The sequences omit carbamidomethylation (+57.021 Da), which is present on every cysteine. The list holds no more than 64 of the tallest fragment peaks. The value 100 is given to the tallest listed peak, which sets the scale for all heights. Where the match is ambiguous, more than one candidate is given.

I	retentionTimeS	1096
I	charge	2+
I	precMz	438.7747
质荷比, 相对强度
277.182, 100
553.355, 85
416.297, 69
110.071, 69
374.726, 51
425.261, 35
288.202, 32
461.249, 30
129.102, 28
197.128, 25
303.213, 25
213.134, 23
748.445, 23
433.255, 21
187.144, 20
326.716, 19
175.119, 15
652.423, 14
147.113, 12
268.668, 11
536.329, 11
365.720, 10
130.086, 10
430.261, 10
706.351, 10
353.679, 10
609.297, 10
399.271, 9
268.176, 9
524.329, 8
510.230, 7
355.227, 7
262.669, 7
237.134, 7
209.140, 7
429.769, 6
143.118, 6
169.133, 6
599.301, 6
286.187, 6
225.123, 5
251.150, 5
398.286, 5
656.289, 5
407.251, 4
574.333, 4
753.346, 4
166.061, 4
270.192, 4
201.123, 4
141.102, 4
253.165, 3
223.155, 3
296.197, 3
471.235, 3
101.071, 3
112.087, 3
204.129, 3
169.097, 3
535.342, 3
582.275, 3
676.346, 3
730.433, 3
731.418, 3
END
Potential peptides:
#1 (-17.03)-QLVHLRK (confident)
Modifications: cyclisation to pyroglutamate on the N-terminus
Molecular formula: C40H69N13O9
Precursor error: +0.8 ppm
Matched intensity: 66%
Bonds covered: 5 of 6
Protein match: Charged multivesicular body protein 2b (CHMP2B, Q9UQN3)
Precursor neutral mass: 875.535 Da
Annotation: 101.071 [Imm-Q], 110.071 [Imm-H], 112.087 [Imm-R-NH3], 129.102 [y1-H2O], 130.086 [y1-NH3], 147.113 [y1], 197.128 [a2], 209.140 [internal VH-CO], 223.155 [internal HL-CO], 225.123 [b2], 237.134 [internal VH], 251.150 [internal HL], 268.668 [y4-NH3^2], 270.192 [internal LR], 277.182 [y4^2], 286.187 [y2-NH3], 296.197 [a3], 303.213 [y2], 326.716 [y5^2], 365.720 [b6^2], 398.286 [y3-H2O], 399.271 [y3-NH3], 407.251 [internal HLR], 416.297 [y3], 429.769 [p-H2O^2], 430.261 [p-NH3^2], 433.255 [a4], 461.249 [b4], 535.342 [y4-H2O], 536.329 [y4-NH3], 553.355 [y4], 574.333 [b5], 652.423 [y5], 730.433 [b6]

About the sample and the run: Species sampled: Homo sapiens. The sample: material: right atrium biopsy; clinical group: mitral valve regurgitation; fraction: 9. The proteins had been digested by trypsin. MS instrument: Q Exactive | fragmentation: HCD.